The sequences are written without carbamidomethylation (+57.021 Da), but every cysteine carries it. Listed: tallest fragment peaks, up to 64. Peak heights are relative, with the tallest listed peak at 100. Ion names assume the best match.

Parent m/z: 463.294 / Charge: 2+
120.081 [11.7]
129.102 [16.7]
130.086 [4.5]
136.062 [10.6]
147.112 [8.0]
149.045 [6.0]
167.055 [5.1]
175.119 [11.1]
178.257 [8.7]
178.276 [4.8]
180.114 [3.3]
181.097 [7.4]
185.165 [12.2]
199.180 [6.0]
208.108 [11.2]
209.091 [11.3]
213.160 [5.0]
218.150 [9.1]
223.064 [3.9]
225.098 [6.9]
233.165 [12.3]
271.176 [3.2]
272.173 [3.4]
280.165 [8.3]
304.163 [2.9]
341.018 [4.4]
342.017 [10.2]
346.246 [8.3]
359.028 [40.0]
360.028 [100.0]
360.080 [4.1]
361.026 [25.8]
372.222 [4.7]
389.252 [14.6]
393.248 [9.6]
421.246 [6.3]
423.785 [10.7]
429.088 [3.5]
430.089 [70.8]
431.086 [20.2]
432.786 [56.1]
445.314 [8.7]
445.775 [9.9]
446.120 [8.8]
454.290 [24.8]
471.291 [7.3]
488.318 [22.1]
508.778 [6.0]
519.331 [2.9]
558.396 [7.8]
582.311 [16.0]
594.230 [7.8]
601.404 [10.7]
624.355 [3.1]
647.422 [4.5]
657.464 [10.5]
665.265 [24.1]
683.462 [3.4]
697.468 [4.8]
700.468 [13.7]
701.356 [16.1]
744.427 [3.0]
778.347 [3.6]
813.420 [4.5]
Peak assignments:
m/z 147.112: y1
m/z 218.150: y2
m/z 389.252: y3
m/z 488.318: y4
m/z 601.404: y5
m/z 700.468: y6
m/z 129.102: y1-18
m/z 130.086: y1-17
m/z 372.222: y3-17
m/z 471.291: y4-17
m/z 208.108: b2-18
m/z 209.091: b2-17
m/z 421.246: b4-17
m/z 519.331: b5-18
m/z 454.290: p-18^2
Best match: QPVIVK(+43.01)AK
Match probability: 90%
Modified residues: carbamylation on K6; Molecular formula: C42H76N12O11; Share of listed intensity explained: 21%; Backbone bonds with an ion: 6 of 7; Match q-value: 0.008; Protein's organism: Mus musculus; Order taken from the database: Q1-P2

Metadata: The sample originates from Mus musculus. Sample details: material: liver; time: adult; extract: 80S ribosome (monosome) proteins. The digest was prepared with trypsin. Instrument used: Orbitrap Fusion Lumos. Fragmentation used: HCD.